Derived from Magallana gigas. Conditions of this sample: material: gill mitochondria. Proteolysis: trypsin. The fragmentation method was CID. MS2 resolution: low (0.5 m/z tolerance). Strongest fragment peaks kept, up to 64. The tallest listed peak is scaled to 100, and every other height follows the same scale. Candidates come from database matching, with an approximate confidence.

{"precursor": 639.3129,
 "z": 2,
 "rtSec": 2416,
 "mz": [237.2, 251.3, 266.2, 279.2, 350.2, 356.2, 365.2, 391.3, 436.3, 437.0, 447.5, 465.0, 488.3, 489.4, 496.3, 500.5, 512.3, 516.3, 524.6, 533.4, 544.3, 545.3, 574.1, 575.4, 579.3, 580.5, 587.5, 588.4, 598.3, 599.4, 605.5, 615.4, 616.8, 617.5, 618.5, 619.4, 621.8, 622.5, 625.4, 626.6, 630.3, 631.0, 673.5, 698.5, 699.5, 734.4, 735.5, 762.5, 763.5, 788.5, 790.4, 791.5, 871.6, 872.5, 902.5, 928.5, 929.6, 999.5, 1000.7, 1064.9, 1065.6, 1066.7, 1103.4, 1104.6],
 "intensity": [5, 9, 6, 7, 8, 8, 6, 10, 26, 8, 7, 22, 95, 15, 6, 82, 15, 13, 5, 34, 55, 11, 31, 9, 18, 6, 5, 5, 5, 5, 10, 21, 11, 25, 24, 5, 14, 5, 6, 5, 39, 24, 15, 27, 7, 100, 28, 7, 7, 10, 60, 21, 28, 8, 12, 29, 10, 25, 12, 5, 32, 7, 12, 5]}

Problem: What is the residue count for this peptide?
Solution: Residue count: 11.

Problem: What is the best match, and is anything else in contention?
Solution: MFAGHVFPSER
ID confidence: 0.90
Other candidates: n/a

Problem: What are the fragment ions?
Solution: 251.3 is a2; 279.2 is b2; 350.2 is b3; 391.3 is y3; 436.3 is y7²⁺; 465.0 is y8²⁺; 488.3 is y4; 489.4 is y4 M+1; 500.5 is y9²⁺; 544.3 is b5; 545.3 is b5 M+1; 574.1 is y10²⁺; 615.4 is a6; 625.4 is b6-H2O; 630.3 is precursor-H2O²⁺; 734.4 is y6; 735.5 is y6 M+1; 762.5 is a7; 790.4 is b7; 791.5 is b7 M+1; 871.6 is y7; 872.5 is y7 M+1; 928.5 is y8; 929.6 is y8 M+1; 999.5 is y9; 1000.7 is y9 M+1

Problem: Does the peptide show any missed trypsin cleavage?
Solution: None present.

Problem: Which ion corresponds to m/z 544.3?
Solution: Ion: b5. m/z: 544.3. Corresponds to the first 5 residues (MFAGH), charge 1+.

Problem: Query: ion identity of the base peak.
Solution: Peak m/z 734.4 -> y6: the last 6 residues (VFPSER), charge 1+.

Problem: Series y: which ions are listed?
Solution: y3, y4, y6, y7, y8, y9 and y10.